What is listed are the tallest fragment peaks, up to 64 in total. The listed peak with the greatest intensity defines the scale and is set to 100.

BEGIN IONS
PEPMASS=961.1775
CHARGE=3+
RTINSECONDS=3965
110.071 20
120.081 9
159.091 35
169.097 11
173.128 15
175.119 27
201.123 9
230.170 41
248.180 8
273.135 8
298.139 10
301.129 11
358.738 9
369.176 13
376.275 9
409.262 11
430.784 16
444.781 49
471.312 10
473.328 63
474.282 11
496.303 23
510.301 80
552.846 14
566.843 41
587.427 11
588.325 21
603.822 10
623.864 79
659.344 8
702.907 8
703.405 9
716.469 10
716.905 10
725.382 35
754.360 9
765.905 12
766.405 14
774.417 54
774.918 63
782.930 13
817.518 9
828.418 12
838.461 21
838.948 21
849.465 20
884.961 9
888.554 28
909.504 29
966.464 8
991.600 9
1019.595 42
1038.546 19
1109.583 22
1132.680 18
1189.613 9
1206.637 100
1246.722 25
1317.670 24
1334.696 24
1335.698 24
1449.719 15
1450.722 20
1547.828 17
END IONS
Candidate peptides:
1) (tmt)-K(tmt)ETAMINWDQPAEAIHNWIR (0.99)
Modifications: a TMT 6/10/11-plex tag on the N-terminus and a TMT 6/10/11-plex tag on K1
Chemical formula: C124[13C]8H203N33[15N]2O35S
Error: -0.1 ppm
Matched intensity: 80%
Protein: Cytosolic 10-formyltetrahydrofolate dehydrogenase (Aldh1l1, Q8R0Y6)
Position in protein: 206-225
Protein's organism: Mus musculus
What each peak is:
175.119 y1 +R
474.282 y3 +WI
588.325 y4 +N
725.382 y5 +H
838.461 y6 +I
909.504 y7 +A
1038.546 y8 +E
1109.583 y9 +A
1206.637 y10 +P
603.822 y10^2
1334.696 y11 +Q
1449.719 y12 +D
587.427 b1 +(tmt)-K(tmt)
716.469 b2 +E
358.738 b2^2
817.518 b3 +T
409.262 b3^2
888.554 b4 +A
444.781 b4^2
1019.595 b5 +M
510.301 b5^2
1132.680 b6 +I
566.843 b6^2
1246.722 b7 +N
623.864 b7^2
716.905 b8^2 +W
1547.828 b9 +D
774.417 b9^2
1189.613 y10-NH3
1317.670 y11-NH3
659.344 y11-NH3^2
765.905 b9-NH3^2
991.600 a5
169.097 int(PA)
273.135 int(NW-CO)
298.139 int(PAE)
301.129 int(NW)
369.176 int(PAEA)
110.071 imm H
159.091 imm W
230.170 tag ion
766.405 b9-NH3^2+i
774.918 b9^2+i
1335.698 y11+i
1450.722 y12+i

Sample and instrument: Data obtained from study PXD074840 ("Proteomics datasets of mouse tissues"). Derived from Mus musculus. Experimental condition: strain: C57BL/6N; sex: male and female mixed in TMT set. The protein sample was treated with trypsin for digestion. Instrument = Orbitrap Exploris 240; fragmentation = HCD.